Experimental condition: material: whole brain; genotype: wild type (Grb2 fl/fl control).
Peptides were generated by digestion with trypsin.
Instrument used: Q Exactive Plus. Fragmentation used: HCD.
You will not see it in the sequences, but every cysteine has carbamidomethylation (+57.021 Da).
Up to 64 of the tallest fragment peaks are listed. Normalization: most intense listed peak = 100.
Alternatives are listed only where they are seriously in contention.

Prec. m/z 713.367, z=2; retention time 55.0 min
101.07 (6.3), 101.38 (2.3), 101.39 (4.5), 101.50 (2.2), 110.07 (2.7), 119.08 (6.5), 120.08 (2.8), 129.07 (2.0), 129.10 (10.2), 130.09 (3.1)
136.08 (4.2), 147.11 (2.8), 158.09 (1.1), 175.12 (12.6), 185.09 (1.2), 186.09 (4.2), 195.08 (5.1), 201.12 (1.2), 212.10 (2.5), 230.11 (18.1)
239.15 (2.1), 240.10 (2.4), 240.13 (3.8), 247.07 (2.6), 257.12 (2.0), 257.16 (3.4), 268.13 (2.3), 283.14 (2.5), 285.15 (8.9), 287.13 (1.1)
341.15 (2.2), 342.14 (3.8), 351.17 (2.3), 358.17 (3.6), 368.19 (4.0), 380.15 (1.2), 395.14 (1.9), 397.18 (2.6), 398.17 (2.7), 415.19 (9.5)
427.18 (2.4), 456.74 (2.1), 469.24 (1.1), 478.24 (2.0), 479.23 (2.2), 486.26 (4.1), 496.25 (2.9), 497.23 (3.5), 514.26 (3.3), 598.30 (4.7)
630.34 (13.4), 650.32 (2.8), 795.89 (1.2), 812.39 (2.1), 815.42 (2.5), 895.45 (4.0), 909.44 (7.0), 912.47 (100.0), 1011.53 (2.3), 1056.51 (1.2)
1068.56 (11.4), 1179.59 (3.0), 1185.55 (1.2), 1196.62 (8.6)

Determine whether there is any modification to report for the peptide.
No.

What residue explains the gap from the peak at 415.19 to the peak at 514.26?
The gap comes to 99.07. The residue that fits is valine (V), residue mass 99.07.

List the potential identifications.
* TQQGVPGQPMNLR (0.99)

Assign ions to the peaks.
ion	m/z
Q immonium	101.07
y1-NH3+	158.09
y1+	175.12
int. QG	186.09
b2-H2O+	212.10
b2+	230.11
int. QQ	257.12
int. PGQ	283.14
int. QGV	285.15
b3-NH3+	341.15
b3+	358.17
b4-H2O+	397.18
b4-NH3+	398.17
b4+	415.19
y8++	456.74
a5+	486.26
b5-H2O+	496.25
b5-NH3+	497.23
b5+	514.26
y5+	630.34
b7-H2O+	650.32
y7+	815.42
y8-NH3+	895.45
y8+	912.47
y10+	1068.56
y11-NH3+	1179.59
y11+	1196.62

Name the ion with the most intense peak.
Identity of m/z 912.47: y8+ - the last 8 residues (PGQPMNLR), charge 1+.

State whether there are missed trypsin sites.
There are none.

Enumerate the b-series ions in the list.
b2, b3, b4 and b5.